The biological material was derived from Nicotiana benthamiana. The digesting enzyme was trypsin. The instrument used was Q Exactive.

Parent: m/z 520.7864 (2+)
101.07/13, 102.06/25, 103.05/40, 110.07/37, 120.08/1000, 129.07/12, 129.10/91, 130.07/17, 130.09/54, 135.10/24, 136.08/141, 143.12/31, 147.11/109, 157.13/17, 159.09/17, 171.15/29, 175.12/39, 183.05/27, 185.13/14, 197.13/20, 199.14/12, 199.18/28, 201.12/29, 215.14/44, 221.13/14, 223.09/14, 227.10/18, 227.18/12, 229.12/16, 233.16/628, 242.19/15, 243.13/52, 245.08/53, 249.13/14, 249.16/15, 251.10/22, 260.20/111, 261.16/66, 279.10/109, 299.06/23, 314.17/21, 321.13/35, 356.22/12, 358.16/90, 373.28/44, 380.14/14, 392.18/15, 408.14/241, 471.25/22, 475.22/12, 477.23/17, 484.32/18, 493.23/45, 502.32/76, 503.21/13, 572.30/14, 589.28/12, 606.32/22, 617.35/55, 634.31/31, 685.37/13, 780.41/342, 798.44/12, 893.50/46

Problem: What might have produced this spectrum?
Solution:
  FIYDELIK - high, 99%

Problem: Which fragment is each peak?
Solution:
m/z 147.11: y1
m/z 260.20: y2
m/z 373.28: y3
m/z 502.32: y4
m/z 617.35: y5
m/z 780.41: y6
m/z 893.50: y7
m/z 261.16: b2
m/z 129.10: y1-H2O
m/z 130.09: y1-NH3
m/z 242.19: y2-H2O
m/z 484.32: y4-H2O
m/z 233.16: a2
m/z 199.18: internal LI-CO
m/z 215.14: internal EL-CO
m/z 227.18: internal LI
m/z 243.13: internal EL
m/z 245.08: internal DE
m/z 251.10: internal YD-CO
m/z 279.10: internal YD
m/z 356.22: internal ELI
m/z 358.16: internal DEL
m/z 392.18: internal IYD
m/z 408.14: internal YDE
m/z 471.25: internal DELI
m/z 102.06: imm(E)
m/z 120.08: imm(F)
m/z 136.08: imm(Y)

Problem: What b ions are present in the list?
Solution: b2.